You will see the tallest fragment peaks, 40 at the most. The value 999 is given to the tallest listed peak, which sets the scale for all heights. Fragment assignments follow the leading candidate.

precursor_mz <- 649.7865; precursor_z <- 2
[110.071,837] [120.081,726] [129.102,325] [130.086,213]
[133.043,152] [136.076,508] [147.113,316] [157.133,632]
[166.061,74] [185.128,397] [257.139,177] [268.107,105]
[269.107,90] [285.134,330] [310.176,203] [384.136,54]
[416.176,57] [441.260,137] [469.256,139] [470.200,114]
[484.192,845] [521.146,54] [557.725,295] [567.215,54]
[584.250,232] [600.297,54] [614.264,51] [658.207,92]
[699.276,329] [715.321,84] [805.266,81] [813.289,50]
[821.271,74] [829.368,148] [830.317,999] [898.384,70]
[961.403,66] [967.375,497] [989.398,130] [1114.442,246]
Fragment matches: y1 +K = 147.113; y2 +Y = 310.176; y4 +NC(cam) = 584.250; y5 +D = 699.276; y6 +M = 830.317; y7 +H = 967.375; y7++ = 484.192; y8 +F = 1114.442; y8++ = 557.725; y9++ +L = 614.264; b2 +AL = 185.128; b4 +FH = 469.256; b5 +M = 600.297; b6 +D = 715.321; b7 +N = 829.368; b8 +C(cam) = 989.398; y1-H2O = 129.102; y1-NH3 = 130.086; y6-NH3 = 813.289; a2 = 157.133; a4 = 441.260; a8 = 961.403; FH-CO internal = 257.139; HM internal = 269.107; FH internal = 285.134; HMD internal = 384.136; FHM internal = 416.176; MDNC(cam) internal = 521.146; imm(H) = 110.071; imm(F) = 120.081; imm(C(cam)) = 133.043; imm(Y) = 136.076
Match: ALFHMDNC(cam)YK
Match confidence: 0.99
Also possible: none close
Elemental formula: C57H83N15O16S2
Monoisotopic mass: 1297.5584 Da
Protein: Xanthine dehydrogenase/oxidase (XDH, P47989)
Protein's organism: Homo sapiens
Order taken from the database: none

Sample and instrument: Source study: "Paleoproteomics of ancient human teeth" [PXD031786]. The analysed material came from Homo sapiens. Experimental condition: material: ancient tooth. Digestion of the proteins employed trypsin. Measurements were performed with Orbitrap Exploris 480 as the instrument.